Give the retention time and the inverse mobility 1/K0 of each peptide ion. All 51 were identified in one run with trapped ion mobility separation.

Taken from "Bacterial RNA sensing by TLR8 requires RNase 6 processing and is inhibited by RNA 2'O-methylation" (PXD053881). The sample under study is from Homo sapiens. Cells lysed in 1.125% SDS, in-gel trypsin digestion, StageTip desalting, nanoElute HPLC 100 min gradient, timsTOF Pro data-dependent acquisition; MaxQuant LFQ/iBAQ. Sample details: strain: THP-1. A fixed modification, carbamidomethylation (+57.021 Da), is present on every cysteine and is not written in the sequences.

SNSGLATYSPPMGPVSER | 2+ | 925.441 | 53.6 min | 1.091
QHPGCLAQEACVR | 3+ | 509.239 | 15.3 min | 0.803
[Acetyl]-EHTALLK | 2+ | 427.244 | 14.8 min | 0.807
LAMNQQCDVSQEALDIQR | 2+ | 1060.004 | 56.3 min | 1.165
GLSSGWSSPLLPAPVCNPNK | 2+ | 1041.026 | 75.5 min | 1.169
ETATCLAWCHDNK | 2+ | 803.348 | 25.0 min | 1.042
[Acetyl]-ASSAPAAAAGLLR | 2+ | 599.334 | 95.5 min | 0.942
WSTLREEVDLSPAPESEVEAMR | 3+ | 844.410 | 69.1 min | 0.930
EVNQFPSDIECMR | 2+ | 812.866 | 58.1 min | 1.050
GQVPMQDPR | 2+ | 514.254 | 14.6 min | 0.844
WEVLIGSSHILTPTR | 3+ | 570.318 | 69.9 min | 0.899
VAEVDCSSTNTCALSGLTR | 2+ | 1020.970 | 49.4 min | 1.158
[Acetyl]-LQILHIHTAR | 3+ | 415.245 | 48.5 min | 0.760
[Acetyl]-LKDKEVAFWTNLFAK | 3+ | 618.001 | 84.1 min | 0.816
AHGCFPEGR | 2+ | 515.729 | 7.7 min | 0.829
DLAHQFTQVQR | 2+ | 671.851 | 37.6 min | 0.943
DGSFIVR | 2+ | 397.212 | 32.3 min | 0.731
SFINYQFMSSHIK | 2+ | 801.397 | 64.5 min | 1.094
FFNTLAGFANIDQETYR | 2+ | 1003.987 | 82.7 min | 1.162
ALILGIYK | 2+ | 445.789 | 60.0 min | 0.784
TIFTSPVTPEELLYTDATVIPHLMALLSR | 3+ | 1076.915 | 95.3 min | 1.113
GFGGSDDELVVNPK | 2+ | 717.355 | 46.2 min | 1.001
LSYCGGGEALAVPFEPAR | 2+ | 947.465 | 71.5 min | 1.093
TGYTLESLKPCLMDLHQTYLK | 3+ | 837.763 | 75.3 min | 1.011
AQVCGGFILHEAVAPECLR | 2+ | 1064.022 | 66.7 min | 1.293
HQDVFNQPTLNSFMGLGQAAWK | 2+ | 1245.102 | 84.0 min | 1.291
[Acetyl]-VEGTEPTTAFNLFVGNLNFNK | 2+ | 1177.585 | 92.7 min | 1.257
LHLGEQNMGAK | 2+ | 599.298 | 24.6 min | 0.907
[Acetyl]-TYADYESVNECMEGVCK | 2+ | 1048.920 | 62.7 min | 1.157
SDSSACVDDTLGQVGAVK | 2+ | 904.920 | 49.7 min | 1.101
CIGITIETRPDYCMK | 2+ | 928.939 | 54.9 min | 1.130
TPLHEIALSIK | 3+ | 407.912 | 49.0 min | 0.789
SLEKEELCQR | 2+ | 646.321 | 11.3 min | 0.940
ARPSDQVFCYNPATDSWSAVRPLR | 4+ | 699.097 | 67.5 min | 0.946
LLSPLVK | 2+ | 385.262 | 38.1 min | 0.752
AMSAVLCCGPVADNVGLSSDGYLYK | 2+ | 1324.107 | 77.3 min | 1.331
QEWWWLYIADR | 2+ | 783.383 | 89.6 min | 1.028
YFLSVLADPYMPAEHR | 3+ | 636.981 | 79.0 min | 0.887
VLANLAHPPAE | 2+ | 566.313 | 36.8 min | 0.877
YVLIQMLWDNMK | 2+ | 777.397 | 91.0 min | 1.050
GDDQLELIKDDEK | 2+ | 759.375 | 36.2 min | 1.042
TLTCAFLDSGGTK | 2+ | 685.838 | 49.1 min | 0.948
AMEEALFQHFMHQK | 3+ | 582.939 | 64.9 min | 0.828
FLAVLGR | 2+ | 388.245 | 49.7 min | 0.758
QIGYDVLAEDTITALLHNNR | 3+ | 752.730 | 89.2 min | 1.012
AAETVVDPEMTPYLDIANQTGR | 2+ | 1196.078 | 77.6 min | 1.268
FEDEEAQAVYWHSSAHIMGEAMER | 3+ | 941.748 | 67.2 min | 1.008
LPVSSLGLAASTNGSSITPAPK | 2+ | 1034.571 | 65.9 min | 1.193
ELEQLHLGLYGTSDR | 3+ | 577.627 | 61.4 min | 0.818
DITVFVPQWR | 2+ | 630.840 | 81.3 min | 0.902
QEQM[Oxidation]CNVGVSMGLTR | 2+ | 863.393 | 41.2 min | 1.053